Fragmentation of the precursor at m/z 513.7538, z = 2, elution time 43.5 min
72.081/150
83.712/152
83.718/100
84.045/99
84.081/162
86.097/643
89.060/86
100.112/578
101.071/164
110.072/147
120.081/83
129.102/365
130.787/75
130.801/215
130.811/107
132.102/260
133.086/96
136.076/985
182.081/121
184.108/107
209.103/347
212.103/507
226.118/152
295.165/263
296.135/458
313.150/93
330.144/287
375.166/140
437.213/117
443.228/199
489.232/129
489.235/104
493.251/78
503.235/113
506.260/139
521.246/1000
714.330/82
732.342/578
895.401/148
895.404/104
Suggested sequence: AHSPQPNYI [0.99]
Modifications: none | Precursor mass error: +0.0 ppm | Cleavages seen: 5 of 8 | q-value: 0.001 | Taxon: Homo sapiens
Fragment annotation:
72.081/150 "none"
83.712/152 "none"
83.718/100 "none"
84.045/99 "Imm-Q-NH3"
84.081/162 "none"
86.097/643 "Imm-L/I"
89.060/86 "none"
100.112/578 "none"
101.071/164 "Imm-Q"
110.072/147 "Imm-H"
120.081/83 "none"
129.102/365 "none"
130.787/75 "none"
130.801/215 "none"
130.811/107 "none"
132.102/260 "y1"
133.086/96 "none"
136.076/985 "Imm-Y"
182.081/121 "none"
184.108/107 "internal PN-CO"
209.103/347 "b2"
212.103/507 "internal PN"
226.118/152 "internal PQ"
295.165/263 "y2"
296.135/458 "b3"
313.150/93 "internal SPQ"
330.144/287 "none"
375.166/140 "internal PNY"
437.213/117 "internal PQPN"
443.228/199 "none"
489.232/129 "none"
489.235/104 "y4-NH3"
493.251/78 "a5"
503.235/113 "b5-H2O"
506.260/139 "y4"
521.246/1000 "b5"
714.330/82 "b7-H2O"
732.342/578 "b7"
895.401/148 "none"
895.404/104 "b8"

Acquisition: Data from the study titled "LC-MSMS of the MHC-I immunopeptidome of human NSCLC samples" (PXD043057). Sample from Homo sapiens. Sample details: material: lung tumor tissue; clinical group: non-small cell lung carcinoma; extract: MHC class I immunoprecipitation (W6/32), eluted peptides. Protease: none. MS/MS acquired on orbitrap.